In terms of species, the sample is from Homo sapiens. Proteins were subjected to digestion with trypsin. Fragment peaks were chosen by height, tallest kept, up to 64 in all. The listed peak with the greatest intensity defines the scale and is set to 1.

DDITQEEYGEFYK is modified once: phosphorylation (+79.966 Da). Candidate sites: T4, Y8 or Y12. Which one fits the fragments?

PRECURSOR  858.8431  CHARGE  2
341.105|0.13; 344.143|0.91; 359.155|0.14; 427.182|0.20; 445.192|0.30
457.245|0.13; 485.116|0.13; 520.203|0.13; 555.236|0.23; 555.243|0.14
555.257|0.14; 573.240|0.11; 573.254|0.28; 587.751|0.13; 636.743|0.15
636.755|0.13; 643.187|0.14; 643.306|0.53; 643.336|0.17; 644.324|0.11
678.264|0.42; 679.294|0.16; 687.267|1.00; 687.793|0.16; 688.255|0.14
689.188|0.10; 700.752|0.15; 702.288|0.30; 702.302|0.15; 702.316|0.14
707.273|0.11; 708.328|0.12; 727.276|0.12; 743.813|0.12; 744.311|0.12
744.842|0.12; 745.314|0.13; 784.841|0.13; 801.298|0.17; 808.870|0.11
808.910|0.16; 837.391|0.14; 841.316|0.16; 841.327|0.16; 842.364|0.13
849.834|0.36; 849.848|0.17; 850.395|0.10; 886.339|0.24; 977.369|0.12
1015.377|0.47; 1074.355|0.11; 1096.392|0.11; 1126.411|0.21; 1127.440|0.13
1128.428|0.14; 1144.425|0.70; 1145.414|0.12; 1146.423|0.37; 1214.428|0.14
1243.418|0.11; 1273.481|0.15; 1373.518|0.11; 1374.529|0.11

The modified residue is Y8: DDITQEEY[+79.9663]GEFYK. Y8 accounts for b6 at 702.288, y7 at 1015.377 and y8 at 1144.425, which T4 cannot do. On the basis of y3 at 457.245, y5 at 643.306 and b8 at 1074.355, the site that fits is Y8, not Y12.

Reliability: 99%
Fragment assignments:
457.245,y3
643.306,y5
886.339,y6
1015.377,y7
1144.425,y8
636.743,y9^2
1373.518,y10
687.267,y10^2
743.813,y11^2
344.143,b3
445.192,b4
573.254,b5
702.288,b6
1074.355,b8
1126.411,y8-H2O
678.264,y10-H2O^2
427.182,b4-H2O
555.243,b5-H2O
1243.418,b10-NH3
849.834,prec-H2O^2
359.155,internal TQE
744.311,y11^2+i
1374.529,y10+i